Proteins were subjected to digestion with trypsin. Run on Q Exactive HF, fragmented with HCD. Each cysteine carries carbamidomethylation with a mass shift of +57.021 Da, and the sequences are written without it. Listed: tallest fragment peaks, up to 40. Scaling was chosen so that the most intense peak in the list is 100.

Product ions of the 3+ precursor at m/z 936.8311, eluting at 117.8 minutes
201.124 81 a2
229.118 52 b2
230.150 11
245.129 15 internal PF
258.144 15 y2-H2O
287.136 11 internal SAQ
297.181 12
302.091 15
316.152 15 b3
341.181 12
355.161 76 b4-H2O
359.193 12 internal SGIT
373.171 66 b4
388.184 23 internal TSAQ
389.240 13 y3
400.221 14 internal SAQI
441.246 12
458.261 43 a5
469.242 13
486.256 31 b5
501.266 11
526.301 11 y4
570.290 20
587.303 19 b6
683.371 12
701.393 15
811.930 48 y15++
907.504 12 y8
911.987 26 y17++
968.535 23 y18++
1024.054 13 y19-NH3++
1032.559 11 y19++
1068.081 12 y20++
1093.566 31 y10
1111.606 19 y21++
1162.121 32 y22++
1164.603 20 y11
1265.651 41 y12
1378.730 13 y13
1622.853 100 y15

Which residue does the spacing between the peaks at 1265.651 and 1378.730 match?
A residue mass of 113.084, that of leucine or isoleucine (L/I), matches the observed gap of 113.079.

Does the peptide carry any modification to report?
Nope.

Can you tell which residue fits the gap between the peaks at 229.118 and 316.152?
A difference of 87.034 is observed; it matches serine (S), residue mass 87.032.

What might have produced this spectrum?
{"DLSGITSAQISLPFITAGENGPLHLEK": "99%"}

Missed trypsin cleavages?
None.

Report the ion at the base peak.
The peak at m/z 1622.853 is assigned to y15, which represents the last 15 residues (PFITAGENGPLHLEK), charge 1+.

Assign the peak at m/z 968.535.
m/z 968.535, ion y18++, the last 18 residues (ISLPFITAGENGPLHLEK), charge 2+.